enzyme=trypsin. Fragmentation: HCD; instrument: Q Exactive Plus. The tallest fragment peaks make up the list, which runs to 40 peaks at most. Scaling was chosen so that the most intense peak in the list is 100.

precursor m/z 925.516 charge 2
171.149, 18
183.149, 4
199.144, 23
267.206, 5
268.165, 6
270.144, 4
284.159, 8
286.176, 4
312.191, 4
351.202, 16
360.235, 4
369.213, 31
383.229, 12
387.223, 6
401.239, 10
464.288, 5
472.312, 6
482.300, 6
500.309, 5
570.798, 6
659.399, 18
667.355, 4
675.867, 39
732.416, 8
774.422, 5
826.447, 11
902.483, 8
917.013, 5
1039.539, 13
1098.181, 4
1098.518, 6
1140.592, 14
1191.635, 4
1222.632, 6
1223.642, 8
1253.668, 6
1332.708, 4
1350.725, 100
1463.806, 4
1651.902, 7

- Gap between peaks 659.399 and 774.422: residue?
  The separation is 115.023, consistent with aspartate (D) at residue mass 115.027.

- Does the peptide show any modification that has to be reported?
  No, nothing to report.

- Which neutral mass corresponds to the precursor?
  (m/z − 1.00728) × 2 = 1849.017 Da.

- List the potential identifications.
  VVSTLPITHQDWLRGK (prob. 0.99)

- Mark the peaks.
  1350.73 y11, 675.87 y11++, 369.21 b4-H2O, 199.14 b2, 659.40 y5, 171.15 a2, 1140.59 y9, 1039.54 y8, 826.45 y14++, 401.24 VSTL internal, 732.42 y12++, 902.48 y7, 1651.90 y14, 482.30 b5-H2O, 387.22 b4, 1253.67 y10, 268.17 b3-H2O, 570.80 y9++, 472.31 a5, 774.42 y6, 500.31 b5, 917.01 parent-NH3++, 286.18 b3, 1463.81 y12, 1332.71 y11-H2O, 360.24 y3, 312.19 TLP internal, 1191.64 b11, 667.36 y11-NH3++

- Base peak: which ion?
  At m/z 1350.725 the ion is y11, which denotes the last 11 residues (PITHQDWLRGK), charge 1+.

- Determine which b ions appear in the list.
  b2, b3, b4, b5 and b11.

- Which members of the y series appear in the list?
  y3, y5, y6, y7, y8, y9, y10, y11, y12 and y14.

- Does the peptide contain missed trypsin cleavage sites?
  1: after R14.